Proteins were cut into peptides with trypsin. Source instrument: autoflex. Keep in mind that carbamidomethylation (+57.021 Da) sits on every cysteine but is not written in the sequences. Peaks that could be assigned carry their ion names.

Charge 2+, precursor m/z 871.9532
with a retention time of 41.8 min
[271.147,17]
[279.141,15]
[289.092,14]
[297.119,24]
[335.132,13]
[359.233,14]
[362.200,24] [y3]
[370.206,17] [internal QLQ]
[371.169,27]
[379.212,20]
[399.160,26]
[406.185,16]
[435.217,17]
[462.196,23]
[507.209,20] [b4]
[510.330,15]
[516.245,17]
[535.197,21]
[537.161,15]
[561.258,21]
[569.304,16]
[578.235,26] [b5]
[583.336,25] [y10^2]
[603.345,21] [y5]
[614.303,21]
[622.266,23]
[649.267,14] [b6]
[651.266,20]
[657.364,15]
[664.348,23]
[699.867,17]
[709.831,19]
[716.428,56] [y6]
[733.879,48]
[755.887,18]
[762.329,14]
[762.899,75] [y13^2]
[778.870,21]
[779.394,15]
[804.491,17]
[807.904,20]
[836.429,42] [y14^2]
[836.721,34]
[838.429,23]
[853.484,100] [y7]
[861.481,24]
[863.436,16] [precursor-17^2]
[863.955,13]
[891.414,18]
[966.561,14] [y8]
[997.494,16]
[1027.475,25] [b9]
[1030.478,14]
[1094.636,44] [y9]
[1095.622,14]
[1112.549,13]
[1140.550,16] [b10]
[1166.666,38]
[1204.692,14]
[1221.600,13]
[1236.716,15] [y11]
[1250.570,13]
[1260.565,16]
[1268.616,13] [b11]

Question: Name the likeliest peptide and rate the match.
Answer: AFCQAAQLHLQLQSK
ID confidence: 99%

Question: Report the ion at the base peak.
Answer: m/z 853.484 = y7; the last 7 residues (HLQLQSK), charge 1+.

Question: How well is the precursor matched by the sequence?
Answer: Expected m/z 871.9540; deviation -0.9 ppm.